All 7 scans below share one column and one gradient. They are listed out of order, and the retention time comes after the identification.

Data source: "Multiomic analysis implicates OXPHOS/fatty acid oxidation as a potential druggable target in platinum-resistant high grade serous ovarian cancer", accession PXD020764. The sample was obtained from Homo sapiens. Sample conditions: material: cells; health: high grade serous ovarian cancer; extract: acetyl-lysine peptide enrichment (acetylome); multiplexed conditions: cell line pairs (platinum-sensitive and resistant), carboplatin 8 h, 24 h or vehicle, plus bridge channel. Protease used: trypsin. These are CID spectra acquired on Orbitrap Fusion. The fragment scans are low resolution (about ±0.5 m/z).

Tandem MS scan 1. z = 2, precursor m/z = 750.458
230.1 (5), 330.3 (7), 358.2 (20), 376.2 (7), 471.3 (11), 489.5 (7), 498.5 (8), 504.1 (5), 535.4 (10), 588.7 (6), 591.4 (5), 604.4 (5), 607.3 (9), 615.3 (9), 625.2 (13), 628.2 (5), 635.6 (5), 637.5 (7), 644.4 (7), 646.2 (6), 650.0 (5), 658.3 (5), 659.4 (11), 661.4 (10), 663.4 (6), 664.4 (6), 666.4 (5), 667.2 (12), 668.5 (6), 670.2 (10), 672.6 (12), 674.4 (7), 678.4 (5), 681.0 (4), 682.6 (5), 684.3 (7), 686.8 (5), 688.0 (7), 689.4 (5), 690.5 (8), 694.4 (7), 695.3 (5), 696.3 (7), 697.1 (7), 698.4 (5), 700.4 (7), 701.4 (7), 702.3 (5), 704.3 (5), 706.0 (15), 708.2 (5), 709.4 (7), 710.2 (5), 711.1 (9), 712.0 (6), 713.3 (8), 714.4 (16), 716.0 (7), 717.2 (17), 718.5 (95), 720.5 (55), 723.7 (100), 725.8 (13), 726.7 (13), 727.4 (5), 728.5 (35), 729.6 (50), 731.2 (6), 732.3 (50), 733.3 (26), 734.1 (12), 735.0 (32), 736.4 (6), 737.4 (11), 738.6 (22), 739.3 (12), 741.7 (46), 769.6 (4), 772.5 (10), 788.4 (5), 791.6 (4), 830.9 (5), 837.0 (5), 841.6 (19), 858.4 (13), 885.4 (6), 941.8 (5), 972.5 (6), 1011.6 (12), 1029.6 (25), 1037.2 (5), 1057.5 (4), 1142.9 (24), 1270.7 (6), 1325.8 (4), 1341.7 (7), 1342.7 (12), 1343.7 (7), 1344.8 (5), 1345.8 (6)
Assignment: (tmt)-QLGSILK(ac)TNVR (99%)
Fragment matches: 659.4 is y5, 772.5 is y6, 972.5 is y8, 1029.6 is y9, 358.2 is b1, 471.3 is b2, 615.3 is b4, 728.5 is b5, 841.6 is b6, 1325.8 is b10, 1011.6 is b7 or y9-H2O, 741.7 is parent-H2O^2
Elution time: 75.1 minutes

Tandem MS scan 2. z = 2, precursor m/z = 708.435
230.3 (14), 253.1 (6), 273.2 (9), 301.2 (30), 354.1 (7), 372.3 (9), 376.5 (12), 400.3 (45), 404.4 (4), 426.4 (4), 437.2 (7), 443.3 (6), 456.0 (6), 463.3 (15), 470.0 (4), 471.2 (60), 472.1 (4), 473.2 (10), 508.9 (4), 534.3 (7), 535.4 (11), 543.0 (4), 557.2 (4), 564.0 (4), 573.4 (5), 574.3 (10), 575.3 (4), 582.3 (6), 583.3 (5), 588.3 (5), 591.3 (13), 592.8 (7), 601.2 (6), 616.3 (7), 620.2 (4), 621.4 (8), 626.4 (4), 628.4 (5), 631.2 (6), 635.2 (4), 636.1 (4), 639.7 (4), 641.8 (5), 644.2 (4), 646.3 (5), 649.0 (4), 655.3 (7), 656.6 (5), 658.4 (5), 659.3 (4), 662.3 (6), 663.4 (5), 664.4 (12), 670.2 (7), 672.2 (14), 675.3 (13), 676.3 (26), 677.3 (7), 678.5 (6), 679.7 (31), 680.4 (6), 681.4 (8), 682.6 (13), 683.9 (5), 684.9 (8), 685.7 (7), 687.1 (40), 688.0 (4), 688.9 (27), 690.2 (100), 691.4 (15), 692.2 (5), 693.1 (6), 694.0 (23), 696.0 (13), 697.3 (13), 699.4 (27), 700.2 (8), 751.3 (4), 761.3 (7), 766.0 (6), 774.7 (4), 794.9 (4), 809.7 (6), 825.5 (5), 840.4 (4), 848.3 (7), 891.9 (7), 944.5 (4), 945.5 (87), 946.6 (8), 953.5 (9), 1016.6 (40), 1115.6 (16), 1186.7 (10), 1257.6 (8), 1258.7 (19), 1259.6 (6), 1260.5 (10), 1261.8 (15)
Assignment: (tmt)-AVAPSK(ac)QSK(tmt) (99%)
Fragment matches: 463.3 is y2, 591.3 is y3, 945.5 is y6, 473.2 is y6^2, 1016.6 is y7, 1115.6 is y8, 301.2 is b1, 400.3 is b2, 471.2 is b3, 655.3 is b5, 825.5 is b6, 953.5 is b7, 573.4 is y3-H2O, 574.3 is y3-NH3, 273.2 is a1, 372.3 is a2, 443.3 is a3, 699.4 is parent-H2O^2, 472.1 is b3+i, 575.3 is y3-NH3+i, 946.6 is y6+i
Elution time: 20.3 minutes

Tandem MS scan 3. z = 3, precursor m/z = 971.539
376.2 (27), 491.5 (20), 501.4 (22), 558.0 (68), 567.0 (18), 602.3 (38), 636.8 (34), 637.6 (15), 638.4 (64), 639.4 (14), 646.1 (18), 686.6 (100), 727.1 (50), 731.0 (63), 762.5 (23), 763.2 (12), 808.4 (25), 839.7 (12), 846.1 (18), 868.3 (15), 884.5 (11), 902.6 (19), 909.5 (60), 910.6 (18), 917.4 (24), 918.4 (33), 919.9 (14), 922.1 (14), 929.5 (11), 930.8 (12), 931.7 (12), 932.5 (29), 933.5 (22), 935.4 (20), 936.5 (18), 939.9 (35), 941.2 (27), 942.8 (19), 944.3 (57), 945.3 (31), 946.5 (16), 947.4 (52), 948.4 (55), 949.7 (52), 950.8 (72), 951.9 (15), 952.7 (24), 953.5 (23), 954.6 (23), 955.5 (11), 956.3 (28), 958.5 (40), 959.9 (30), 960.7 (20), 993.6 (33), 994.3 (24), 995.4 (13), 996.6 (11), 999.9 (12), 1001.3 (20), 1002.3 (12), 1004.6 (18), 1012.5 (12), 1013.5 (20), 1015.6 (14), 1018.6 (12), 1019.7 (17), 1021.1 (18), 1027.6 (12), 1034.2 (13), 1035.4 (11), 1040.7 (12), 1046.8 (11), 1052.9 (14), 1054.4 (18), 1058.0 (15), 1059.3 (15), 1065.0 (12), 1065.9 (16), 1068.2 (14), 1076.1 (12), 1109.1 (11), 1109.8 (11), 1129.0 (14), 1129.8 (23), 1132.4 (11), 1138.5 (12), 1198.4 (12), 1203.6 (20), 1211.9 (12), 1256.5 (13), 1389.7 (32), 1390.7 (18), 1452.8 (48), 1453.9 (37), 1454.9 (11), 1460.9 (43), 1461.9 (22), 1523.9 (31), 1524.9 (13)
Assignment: (tmt)-TSDVSQATLASVAPVFTVTK(ac)FDK(tmt) (99%)
Fragment matches: 376.2 is y1, 638.4 is y3, 808.4 is y4, 909.5 is y5, 1452.8 is y10, 727.1 is y10^2, 1523.9 is y11, 762.5 is y11^2, 947.4 is y15^2, 918.4 is b7, 1203.6 is b10, 646.1 is b11^2, 1389.7 is b12, 1460.9 is b13, 731.0 is b13^2, 902.6 is b16^2, 1211.9 is b21^2, 636.8 is b11-H2O^2, 686.6 is b12-H2O^2, 993.6 is b18-H2O^2, 639.4 is y3+i, 910.6 is y5+i, 1390.7 is b12+i, 1453.9 is y10+i, 1461.9 is b13+i, 1524.9 is y11+i
Elution time: 152.9 minutes

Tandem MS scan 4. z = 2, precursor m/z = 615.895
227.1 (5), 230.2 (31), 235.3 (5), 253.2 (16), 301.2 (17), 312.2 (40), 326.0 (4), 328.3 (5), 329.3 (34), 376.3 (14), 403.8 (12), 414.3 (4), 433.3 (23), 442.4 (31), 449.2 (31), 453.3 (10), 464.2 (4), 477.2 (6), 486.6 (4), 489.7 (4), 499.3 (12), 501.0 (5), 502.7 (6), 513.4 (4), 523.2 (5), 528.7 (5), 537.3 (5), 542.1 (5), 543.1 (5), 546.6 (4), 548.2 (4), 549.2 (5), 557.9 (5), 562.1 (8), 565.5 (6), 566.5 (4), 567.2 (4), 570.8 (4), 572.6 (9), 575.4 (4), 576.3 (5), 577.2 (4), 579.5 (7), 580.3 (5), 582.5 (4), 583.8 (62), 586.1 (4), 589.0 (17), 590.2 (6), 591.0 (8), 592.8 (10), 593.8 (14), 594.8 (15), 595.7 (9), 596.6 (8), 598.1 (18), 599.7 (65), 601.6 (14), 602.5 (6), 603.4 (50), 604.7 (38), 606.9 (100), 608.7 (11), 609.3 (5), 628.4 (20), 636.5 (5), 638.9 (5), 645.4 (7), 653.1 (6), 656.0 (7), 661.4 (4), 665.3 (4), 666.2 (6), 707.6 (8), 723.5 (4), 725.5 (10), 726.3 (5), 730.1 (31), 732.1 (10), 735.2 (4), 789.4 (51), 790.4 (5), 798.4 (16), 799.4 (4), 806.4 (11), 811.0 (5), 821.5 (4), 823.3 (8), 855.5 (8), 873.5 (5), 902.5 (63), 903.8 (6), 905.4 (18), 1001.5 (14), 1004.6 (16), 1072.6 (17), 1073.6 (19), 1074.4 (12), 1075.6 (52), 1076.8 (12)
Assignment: (tmt)-VLGEK(ac)GK(tmt) (99%)
Fragment matches: 376.3 is y1, 433.3 is y2, 603.4 is y3, 789.4 is y5, 902.5 is y6, 329.3 is b1, 442.4 is b2, 499.3 is b3, 628.4 is b4, 798.4 is b5, 855.5 is b6, 301.2 is a1, 414.3 is a2, 606.9 is parent-H2O^2, 790.4 is y5+i, 799.4 is b5+i
Elution time: 36.3 minutes

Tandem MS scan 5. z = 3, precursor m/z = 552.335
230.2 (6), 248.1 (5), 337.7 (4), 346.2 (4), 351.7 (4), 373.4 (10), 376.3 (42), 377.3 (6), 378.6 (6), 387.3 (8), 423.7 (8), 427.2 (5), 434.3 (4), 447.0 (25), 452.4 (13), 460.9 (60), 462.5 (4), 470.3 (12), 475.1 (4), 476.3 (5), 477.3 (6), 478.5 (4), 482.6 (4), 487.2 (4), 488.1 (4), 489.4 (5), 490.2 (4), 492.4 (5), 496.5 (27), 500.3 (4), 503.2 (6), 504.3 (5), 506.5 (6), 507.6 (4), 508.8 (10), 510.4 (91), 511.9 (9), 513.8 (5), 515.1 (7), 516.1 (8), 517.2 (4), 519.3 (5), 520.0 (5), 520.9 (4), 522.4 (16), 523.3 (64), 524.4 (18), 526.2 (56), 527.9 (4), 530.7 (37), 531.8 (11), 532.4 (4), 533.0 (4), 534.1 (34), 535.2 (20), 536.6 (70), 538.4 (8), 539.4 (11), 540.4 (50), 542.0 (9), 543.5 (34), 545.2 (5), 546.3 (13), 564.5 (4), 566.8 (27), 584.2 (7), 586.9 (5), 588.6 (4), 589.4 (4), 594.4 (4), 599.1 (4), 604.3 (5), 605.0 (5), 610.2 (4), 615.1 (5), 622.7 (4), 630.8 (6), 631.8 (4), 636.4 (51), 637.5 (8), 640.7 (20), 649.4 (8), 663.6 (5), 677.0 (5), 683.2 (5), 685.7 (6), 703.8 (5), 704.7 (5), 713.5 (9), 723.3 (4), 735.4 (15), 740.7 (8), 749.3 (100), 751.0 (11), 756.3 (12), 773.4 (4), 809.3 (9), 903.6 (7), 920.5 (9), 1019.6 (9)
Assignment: (tmt)-MRGQAFVIFK(tmt) (99%)
Fragment matches: 376.3 is y1, 523.3 is y2, 636.4 is y3, 735.4 is y4, 773.4 is b5, 387.3 is b5^2, 920.5 is b6, 460.9 is b6^2, 1019.6 is b7, 510.4 is b7^2, 566.8 is b8^2, 640.7 is b9^2, 377.3 is y1+i, 524.4 is y2+i, 637.5 is y3+i
Elution time: 85.4 minutes

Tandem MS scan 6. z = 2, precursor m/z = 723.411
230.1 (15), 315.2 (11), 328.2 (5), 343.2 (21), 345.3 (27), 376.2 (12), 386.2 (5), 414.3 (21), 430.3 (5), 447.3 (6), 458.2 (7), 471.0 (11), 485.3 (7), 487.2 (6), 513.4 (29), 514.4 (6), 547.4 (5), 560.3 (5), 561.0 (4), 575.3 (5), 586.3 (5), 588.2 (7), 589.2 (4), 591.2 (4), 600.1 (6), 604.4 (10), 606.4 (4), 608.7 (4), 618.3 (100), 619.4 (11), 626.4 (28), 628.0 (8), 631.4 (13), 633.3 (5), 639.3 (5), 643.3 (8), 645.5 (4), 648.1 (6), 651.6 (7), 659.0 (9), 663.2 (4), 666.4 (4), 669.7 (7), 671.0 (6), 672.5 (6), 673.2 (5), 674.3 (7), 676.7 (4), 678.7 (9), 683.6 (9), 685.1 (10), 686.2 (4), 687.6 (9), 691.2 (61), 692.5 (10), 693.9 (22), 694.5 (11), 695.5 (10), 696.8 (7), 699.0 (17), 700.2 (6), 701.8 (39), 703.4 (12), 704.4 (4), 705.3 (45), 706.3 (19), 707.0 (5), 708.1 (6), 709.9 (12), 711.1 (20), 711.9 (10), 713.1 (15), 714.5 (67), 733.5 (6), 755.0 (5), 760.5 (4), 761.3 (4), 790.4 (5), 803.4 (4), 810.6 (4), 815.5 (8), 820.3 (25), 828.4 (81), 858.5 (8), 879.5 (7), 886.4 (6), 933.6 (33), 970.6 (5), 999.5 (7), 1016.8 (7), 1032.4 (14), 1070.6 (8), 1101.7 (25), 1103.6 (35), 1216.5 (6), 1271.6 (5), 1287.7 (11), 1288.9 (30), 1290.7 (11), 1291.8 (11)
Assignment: (tmt)-LAVISDSGEK(ac)R (99%)
Fragment matches: 345.3 is y2, 618.3 is y5, 820.3 is y7, 933.6 is y8, 1032.4 is y9, 1103.6 is y10, 343.2 is b1, 414.3 is b2, 513.4 is b3, 626.4 is b4, 828.4 is b6, 1101.7 is b9, 1271.6 is b10, 328.2 is y2-NH3, 810.6 is b6-H2O, 315.2 is a1, 386.2 is a2, 485.3 is a3, 714.5 is parent-H2O^2, 514.4 is b3+i, 619.4 is y5+i
Elution time: 47.3 minutes

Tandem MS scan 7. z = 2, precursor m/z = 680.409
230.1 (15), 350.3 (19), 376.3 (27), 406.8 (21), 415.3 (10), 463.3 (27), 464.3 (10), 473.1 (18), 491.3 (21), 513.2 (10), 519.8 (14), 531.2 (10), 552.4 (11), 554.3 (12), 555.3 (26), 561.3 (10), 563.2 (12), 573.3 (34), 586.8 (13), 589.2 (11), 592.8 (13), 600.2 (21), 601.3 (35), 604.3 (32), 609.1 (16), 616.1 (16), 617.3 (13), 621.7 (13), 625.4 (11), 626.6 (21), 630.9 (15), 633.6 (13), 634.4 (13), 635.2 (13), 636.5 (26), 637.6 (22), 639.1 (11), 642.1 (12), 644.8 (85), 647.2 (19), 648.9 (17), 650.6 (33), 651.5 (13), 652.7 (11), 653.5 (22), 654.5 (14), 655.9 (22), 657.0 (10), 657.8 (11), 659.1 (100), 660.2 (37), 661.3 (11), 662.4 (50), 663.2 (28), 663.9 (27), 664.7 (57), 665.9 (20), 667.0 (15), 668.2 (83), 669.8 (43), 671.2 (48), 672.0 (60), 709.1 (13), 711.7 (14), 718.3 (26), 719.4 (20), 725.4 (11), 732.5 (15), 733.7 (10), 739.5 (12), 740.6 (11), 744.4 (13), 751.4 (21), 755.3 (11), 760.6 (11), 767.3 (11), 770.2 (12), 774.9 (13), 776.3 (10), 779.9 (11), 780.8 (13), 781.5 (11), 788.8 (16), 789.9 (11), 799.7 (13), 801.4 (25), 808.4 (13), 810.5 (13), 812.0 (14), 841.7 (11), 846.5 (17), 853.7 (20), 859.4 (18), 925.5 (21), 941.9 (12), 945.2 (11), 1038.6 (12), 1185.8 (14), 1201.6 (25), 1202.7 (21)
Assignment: (tmt)-ANHFLILFR (95%)
Fragment matches: 808.4 is y6, 415.3 is b2, 552.4 is b3, 925.5 is b6, 1038.6 is b7, 1185.8 is b8, 671.2 is parent-H2O^2
Elution time: 92.6 minutes